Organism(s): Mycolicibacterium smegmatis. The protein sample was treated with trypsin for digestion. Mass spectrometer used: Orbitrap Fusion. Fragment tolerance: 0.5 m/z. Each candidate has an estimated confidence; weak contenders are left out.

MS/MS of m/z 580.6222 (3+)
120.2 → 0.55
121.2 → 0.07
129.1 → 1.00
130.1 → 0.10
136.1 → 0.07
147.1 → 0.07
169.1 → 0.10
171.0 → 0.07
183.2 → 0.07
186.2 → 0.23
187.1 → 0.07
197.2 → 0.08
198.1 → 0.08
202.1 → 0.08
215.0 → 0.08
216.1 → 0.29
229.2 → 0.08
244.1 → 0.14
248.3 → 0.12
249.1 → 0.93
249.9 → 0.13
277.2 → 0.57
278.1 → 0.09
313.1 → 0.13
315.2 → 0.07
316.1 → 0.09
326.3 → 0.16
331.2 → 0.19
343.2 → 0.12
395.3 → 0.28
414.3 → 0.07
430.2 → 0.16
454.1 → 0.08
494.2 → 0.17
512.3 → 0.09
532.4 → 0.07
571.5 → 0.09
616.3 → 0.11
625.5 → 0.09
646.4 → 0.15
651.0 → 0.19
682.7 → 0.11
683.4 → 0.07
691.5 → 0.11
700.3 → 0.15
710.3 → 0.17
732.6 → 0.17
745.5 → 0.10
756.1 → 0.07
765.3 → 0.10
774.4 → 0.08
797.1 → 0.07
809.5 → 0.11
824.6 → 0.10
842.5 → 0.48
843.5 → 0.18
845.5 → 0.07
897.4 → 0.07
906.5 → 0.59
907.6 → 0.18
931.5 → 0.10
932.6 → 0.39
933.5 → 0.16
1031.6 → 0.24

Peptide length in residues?
Residues: 15.

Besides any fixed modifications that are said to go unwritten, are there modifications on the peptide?
Yes, the peptide is modified: oxidation on M13.

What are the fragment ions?
147.1 is y(1) +K, 248.3 is y(2) +T, 395.3 is y(3) +M(ox), 494.2 is y(4) +V, 710.3 is y(6) +SE, 809.5 is y(7) +V, 906.5 is y(8) +P, 625.5 is y(11)²⁺ +QSK, 732.6 is y(13)²⁺ +VD, 797.1 is y(14)²⁺ +E, 277.2 is b(2) +FE, 931.5 is b(8), 129.1 is y(1)-H2O, 616.3 is y(11)-H2O²⁺, 249.1 is a(2), 120.2 is immonium F, 907.6 is y(8) iso1

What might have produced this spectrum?
FEVDQSKPVSEVM(ox)TK - near certain, 99%

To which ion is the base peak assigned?
m/z 129.1 is assigned as y(1)-H2O, that is, the last residue (K), charge 1+ after loss of water.

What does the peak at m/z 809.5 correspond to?
The peak at m/z 809.5 comes from y(7), that is, the last 7 residues (VSEVMTK), charge 1+.